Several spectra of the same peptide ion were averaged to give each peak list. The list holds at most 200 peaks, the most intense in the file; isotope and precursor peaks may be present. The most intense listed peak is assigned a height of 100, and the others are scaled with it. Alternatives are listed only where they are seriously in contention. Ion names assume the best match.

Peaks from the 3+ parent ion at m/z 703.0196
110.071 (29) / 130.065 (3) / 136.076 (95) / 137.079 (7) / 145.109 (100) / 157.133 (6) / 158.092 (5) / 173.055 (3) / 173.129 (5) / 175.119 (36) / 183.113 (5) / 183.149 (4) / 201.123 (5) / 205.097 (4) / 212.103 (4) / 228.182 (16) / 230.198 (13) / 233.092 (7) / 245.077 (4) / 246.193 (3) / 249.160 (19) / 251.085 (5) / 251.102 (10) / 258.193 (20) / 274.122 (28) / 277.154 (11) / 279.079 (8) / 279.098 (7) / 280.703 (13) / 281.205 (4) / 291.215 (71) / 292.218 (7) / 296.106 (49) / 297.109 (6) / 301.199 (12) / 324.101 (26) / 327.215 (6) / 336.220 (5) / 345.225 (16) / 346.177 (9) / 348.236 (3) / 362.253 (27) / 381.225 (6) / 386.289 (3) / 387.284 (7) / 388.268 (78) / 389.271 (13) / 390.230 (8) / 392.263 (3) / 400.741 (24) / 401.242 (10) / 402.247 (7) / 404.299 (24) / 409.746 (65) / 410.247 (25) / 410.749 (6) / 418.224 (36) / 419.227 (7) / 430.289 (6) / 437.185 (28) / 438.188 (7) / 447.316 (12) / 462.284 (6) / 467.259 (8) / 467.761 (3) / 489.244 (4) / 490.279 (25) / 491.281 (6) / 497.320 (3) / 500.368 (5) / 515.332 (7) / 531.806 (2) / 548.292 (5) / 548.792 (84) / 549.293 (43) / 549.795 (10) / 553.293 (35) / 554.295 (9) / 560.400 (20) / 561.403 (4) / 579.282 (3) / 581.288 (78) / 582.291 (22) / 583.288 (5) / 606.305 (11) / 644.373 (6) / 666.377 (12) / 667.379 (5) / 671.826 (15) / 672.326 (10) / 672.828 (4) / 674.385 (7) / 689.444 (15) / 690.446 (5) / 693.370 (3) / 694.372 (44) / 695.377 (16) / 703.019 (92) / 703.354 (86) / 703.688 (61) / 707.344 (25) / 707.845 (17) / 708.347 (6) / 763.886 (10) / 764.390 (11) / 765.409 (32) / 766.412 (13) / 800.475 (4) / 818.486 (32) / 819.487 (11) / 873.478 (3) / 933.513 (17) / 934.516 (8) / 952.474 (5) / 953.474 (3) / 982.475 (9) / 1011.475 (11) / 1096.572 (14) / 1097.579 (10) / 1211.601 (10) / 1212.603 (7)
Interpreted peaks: 175.119 y1 +R; 447.316 y2 +K[iTRAQ4plex]; 560.400 y3 +L; 280.703 y3(2+); 689.444 y4 +E; 345.225 y4(2+); 818.486 y5 +E; 409.746 y5(2+); 933.513 y6 +D; 467.259 y6(2+); 1096.572 y7 +Y; 548.792 y7(2+); 1211.601 y8 +D; 606.305 y8(2+); 671.826 y9(2+) +M; 707.344 y10(2+) +A; 763.886 y11(2+) +I; 258.193 b1 +[iTRAQ4plex]-L; 418.224 b2 +C[Carbamidomethyl]; 581.288 b3 +Y; 694.372 b4 +I; 765.409 b5 +A; 1011.475 b7 +MD; 158.092 y1-17; 430.289 y2-17; 336.220 y4-18(2+); 800.475 y5-18; 400.741 y5-18(2+); 230.198 a1; 390.230 a2; 553.293 a3; 666.377 a4; 703.019 prec(3+); 245.077 int(DE); 249.160 int(YI-28); 251.102 int(DY-28); 277.154 int(YI); 279.098 int(DY); 296.106 int(C[Carbamidomethyl]Y-28); 324.101 int(C[Carbamidomethyl]Y); 386.289 int(LK[iTRAQ4plex]); 437.185 int(C[Carbamidomethyl]YI); 497.320 int(ELK[iTRAQ4plex]-18); 515.332 int(ELK[iTRAQ4plex]); 644.373 int(EELK[iTRAQ4plex]); 136.076 immonium Y; 145.109 cleaved tag; 137.079 immonium Y iso1; 281.205 y3(2+) iso1; 297.109 int(C[Carbamidomethyl]Y-28) iso1; 401.242 y5-18(2+) iso1; 410.247 y5(2+) iso1; 410.749 y5(2+) iso2; 419.227 b2 iso1; 438.188 int(C[Carbamidomethyl]YI) iso1; 467.761 y6(2+) iso1; 549.293 y7(2+) iso1; 549.795 y7(2+) iso2; 554.295 a3 iso1; 561.403 y3 iso1; 582.291 b3 iso1; 583.288 b3 iso2; 667.379 a4 iso1; 672.326 y9(2+) iso1; 672.828 y9(2+) iso2; 690.446 y4 iso1; 695.377 b4 iso1; 703.354 prec(3+) iso1; 703.688 prec(3+) iso2; 707.845 y10(2+) iso1; 708.347 y10(2+) iso2; 764.390 y11(2+) iso1; 766.412 b5 iso1; 819.487 y5 iso1; 934.516 y6 iso1; 1097.579 y7 iso1; 1212.603 y8 iso1
Match: [iTRAQ4plex]-LC[Carbamidomethyl]YIAMDYDEELK[iTRAQ4plex]R
Assignment confidence: 99%
Monoisotopic mass: 2106.0369 Da
Protein match: Actin-2 (ACT2, Q8ILW9)
Taxon: Plasmodium falciparum
Order not shown by the fragments: none

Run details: Sample organism: Plasmodium falciparum. MS/MS fragmentation: HCD.